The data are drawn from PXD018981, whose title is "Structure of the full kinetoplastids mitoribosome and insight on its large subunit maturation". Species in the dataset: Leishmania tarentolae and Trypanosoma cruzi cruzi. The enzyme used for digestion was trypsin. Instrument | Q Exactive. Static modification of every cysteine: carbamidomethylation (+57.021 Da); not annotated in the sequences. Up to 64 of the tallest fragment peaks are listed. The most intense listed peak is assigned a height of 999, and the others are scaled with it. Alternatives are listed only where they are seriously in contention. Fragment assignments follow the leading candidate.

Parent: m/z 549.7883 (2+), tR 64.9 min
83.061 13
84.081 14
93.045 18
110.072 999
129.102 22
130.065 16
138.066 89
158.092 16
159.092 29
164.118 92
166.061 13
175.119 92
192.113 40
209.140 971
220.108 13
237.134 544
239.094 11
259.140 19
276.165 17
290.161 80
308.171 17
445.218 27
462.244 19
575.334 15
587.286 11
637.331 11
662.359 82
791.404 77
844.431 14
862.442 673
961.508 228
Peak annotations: 175.119 y1; 276.165 y2; 462.244 y3; 575.334 y4; 662.359 y5; 791.404 y6; 862.442 y7; 961.508 y8; 237.134 b2; 308.171 b3; 637.331 b6; 158.092 y1-NH3; 259.140 y2-NH3; 445.218 y3-NH3; 844.431 y7-H2O; 290.161 b3-H2O; 209.140 a2; 110.072 immonium H; 159.092 immonium W
Peptide: HVAESLWTR - 99%
Mods: none
Chemical formula: C49H75N15O14
Share of listed intensity explained: 92%
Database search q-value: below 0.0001
Source protein: Uncharacterized protein (LtaPh_2206691, A0A640KGV0)
Location: 262-270
Measured neutral mass: 1097.562 Da